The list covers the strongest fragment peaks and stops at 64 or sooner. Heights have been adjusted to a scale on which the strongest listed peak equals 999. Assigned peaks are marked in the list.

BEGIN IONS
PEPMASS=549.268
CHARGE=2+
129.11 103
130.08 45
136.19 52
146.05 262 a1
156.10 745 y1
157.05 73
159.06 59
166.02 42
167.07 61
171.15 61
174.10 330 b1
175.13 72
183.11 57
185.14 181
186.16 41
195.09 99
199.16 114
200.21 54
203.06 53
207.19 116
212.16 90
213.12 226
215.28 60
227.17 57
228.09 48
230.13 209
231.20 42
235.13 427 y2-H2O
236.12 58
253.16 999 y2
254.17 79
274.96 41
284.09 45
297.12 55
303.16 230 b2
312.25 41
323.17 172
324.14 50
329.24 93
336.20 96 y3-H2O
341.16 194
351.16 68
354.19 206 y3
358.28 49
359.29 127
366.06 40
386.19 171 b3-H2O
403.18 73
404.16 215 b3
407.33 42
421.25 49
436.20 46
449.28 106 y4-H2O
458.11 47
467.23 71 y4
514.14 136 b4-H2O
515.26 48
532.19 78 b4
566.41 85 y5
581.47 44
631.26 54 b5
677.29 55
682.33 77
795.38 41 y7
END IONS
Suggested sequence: (+42.01)-METQVLTPH - 99%
Theoretical neutral mass: 1096.5223 Da; Explained intensity: 54%; Bond coverage: 8 of 8; Source protein: Very-long-chain (3R)-3-hydroxyacyl-CoA dehydratase 3 (Hacd3, Q8K2C9); Location: 1-9; Precursor neutral mass: 1096.521 Da; Order taken from the database: none

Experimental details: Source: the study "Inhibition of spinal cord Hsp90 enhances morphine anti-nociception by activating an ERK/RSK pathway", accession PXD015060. The sample is from Mus musculus. The sample: material: spinal cord lysate; extract: SDS-PAGE gel slice, in-gel trypsin digest. Data acquired on Orbitrap Fusion Lumos. Fragment tolerance: 0.5 m/z.